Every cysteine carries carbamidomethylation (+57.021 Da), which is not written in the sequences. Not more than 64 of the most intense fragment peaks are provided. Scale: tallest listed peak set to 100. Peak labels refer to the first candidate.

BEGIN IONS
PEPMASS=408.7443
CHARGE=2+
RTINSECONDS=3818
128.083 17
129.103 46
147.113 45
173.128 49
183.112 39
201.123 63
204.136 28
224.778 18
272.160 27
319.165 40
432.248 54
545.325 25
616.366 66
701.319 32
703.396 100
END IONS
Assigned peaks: 147.113 y_1; 204.136 y_2; 319.165 y_3; 432.248 y_4; 545.325 y_5; 616.366 y_6; 703.396 y_7; 201.123 b_2; 272.160 b_3; 129.103 y_1-H2O; 183.112 b_2-H2O; 173.128 a_2
Matches:
  LSALLDGK 70%
  LSALIDGK 30%

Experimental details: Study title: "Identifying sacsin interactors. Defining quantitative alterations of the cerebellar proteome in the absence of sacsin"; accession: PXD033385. The study's record names Homo sapiens and Mus musculus. Sample details: strain: C57BL/6; material: cerebellum; genotype: Sacs knockout; extract: whole tissue lysate (8 M urea); method: Orbitrap Exploris 480. The proteins had been digested by trypsin. Note that fragmentation was by HCD.